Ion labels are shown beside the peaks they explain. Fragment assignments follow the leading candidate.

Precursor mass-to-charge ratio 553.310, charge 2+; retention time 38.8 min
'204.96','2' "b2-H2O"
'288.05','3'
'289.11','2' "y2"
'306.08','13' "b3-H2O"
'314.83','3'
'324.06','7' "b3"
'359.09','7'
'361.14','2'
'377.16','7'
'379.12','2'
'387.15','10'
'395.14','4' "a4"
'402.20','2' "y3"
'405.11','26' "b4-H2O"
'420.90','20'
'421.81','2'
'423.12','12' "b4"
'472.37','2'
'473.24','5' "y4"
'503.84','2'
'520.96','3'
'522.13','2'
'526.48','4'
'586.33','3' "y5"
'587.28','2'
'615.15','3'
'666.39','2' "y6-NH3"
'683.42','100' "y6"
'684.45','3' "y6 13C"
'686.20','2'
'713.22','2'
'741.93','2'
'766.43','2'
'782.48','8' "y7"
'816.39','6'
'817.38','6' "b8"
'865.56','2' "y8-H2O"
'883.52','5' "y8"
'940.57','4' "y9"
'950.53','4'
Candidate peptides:
* (fo)-HGTVPIAINR	0.90
Calculated monoisotopic mass: 1104.6040 Da | Bond coverage: 8 of 9 | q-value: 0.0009 | Measured neutral mass: 1104.605 Da

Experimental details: Species listed for the study: Mus musculus and Rattus norvegicus. For digestion, trypsin was used. Fragmentation = CID. Fragment masses are of low resolution, good to about 0.5 m/z.